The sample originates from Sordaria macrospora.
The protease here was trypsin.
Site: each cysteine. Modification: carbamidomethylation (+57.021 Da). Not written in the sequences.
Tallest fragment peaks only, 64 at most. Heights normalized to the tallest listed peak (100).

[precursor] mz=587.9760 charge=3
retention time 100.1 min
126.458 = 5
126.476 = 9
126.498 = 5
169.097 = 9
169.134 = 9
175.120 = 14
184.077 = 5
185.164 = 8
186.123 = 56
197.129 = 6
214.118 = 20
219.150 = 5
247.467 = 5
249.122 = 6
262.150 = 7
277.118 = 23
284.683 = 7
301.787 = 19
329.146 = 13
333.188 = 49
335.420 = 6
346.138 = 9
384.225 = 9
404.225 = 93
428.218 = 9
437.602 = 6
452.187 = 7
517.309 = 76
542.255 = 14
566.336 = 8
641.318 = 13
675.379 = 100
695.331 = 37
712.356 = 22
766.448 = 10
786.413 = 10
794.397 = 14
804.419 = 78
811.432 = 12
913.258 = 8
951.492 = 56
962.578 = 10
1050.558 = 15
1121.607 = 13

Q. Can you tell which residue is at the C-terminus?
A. Arginine, symbol R.

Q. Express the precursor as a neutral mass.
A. Multiplying (m/z − 1.00728) by 3 gives a neutral mass of 1760.906 Da.

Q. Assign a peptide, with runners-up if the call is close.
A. NVDNVVAVFESALAASR
Confidence in the match: almost certain
Not ruled out: none

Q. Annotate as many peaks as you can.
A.
mz,ion
175.120,y(1)
262.150,y(2)
333.188,y(3)
404.225,y(4)
517.309,y(5)
675.379,y(7)
804.419,y(8)
951.492,y(9)
1050.558,y(10)
1121.607,y(11)
214.118,b(2)
329.146,b(3)
542.255,b(5)
641.318,b(6)
712.356,b(7)
811.432,b(8)
786.413,y(8)-18
695.331,b(7)-17
794.397,b(8)-17
186.123,a(2)
249.122,internal FE-28
277.118,internal FE
384.225,internal NVVA

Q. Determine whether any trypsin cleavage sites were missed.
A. Count: 0.

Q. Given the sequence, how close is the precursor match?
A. Calculation gives m/z 587.9758, hence an error of +0.3 ppm.

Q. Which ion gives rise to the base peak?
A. The annotation at m/z 675.379 is y(7), which stands for the last 7 residues (SALAASR), charge 1+.

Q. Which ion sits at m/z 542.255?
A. m/z 542.255: b(5), the first 5 residues (NVDNV), charge 1+.